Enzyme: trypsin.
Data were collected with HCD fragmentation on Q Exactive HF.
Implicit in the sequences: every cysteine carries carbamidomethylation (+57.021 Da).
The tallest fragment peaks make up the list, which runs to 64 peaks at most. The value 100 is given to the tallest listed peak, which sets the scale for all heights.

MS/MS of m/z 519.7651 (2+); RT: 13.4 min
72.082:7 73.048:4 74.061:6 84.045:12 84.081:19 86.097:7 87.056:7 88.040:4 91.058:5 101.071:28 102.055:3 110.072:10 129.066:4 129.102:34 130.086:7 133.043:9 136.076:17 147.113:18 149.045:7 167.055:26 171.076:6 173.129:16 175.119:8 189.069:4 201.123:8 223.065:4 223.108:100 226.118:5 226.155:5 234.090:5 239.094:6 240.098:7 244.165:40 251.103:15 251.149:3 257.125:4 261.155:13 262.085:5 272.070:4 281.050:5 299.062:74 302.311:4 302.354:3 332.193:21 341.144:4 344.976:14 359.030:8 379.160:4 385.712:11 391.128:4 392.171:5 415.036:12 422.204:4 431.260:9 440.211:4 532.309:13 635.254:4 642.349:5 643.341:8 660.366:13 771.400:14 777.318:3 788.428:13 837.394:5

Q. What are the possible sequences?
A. SYQQTVANK
Probability correct: 0.99

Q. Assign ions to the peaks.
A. 147.113 is y1, 261.155 is y2, 332.193 is y3, 431.260 is y4, 532.309 is y5, 660.366 is y6, 788.428 is y7, 251.103 is b2, 379.160 is b3, 129.102 is y1-H2O, 130.086 is y1-NH3, 643.341 is y6-NH3, 771.400 is y7-NH3, 385.712 is y7-H2O^2, 223.108 is a2, 72.082 is immonium V, 74.061 is immonium T, 84.045 is immonium Q-NH3, 84.081 is immonium K-NH3, 87.056 is immonium N, 101.071 is immonium Q, 136.076 is immonium Y